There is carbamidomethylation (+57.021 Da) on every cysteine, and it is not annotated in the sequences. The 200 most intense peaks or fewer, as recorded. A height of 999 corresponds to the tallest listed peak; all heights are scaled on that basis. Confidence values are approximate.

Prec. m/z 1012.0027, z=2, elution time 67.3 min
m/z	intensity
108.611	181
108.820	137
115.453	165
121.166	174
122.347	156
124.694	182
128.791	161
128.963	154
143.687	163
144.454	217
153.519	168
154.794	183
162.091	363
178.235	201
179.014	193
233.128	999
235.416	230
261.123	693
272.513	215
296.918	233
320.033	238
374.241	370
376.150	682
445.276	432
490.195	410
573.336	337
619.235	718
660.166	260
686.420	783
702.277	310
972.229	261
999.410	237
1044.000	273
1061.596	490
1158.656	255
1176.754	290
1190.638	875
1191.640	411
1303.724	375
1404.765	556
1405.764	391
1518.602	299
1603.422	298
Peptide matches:
#1 [Delta:H(2)C(2)]-YADNETLEDFILQAGGLK [85%]
#2 none of these [15%]
PTMs: an acetaldehyde adduct on the N-terminus | Intensity explained: 62% | Bonds covered: 11 of 17
Matched peaks:
233.128	a2
1190.638	y11
686.420	y7
619.235	b5
261.123	b2
376.150	b3
1404.765	y13
1061.596	y10
445.276	y5
1191.640	y11 13C
490.195	b4
1405.764	y13 13C
1303.724	y12
374.241	y4
162.091	a1
573.336	y6
702.277	b6-18

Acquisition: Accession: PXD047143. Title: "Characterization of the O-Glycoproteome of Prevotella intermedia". Sample source (organism): Prevotella intermedia ATCC 25611 = DSM 20706. Recorded for this sample: strain: ATCC 25611. Proteins were proteolysed with trypsin. Measurements were performed with Orbitrap Fusion Lumos as the instrument.